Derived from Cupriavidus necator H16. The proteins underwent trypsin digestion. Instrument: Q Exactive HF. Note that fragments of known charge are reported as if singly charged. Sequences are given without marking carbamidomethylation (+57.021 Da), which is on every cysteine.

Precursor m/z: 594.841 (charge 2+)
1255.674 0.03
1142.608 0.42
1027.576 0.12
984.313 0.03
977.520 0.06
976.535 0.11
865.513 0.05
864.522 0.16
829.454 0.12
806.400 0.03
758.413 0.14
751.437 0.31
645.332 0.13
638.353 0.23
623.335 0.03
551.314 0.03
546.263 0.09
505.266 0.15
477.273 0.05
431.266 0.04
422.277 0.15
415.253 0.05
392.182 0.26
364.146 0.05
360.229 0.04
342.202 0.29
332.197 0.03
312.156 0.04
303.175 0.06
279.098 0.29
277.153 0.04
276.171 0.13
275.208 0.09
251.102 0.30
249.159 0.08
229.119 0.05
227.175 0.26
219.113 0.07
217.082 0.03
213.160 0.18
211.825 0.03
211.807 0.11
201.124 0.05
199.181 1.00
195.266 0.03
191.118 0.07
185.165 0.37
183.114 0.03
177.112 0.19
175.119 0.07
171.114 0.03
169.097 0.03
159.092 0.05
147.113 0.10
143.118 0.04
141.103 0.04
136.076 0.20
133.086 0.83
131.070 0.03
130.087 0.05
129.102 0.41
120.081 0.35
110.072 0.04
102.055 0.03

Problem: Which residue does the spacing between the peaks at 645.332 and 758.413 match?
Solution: Taking the difference yields 113.081, in agreement with leucine or isoleucine (L/I), residue mass 113.084.

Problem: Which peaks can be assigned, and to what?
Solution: y1 175.12, y3 303.18, y5 546.26, y6 645.33, y7 758.41, y8 829.45, b2 213.16, b3 360.23, b4 431.27, a2 185.17, Imm-E 102.06, Imm-F 120.08

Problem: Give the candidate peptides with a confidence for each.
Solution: LVFALVNEGAR [99%]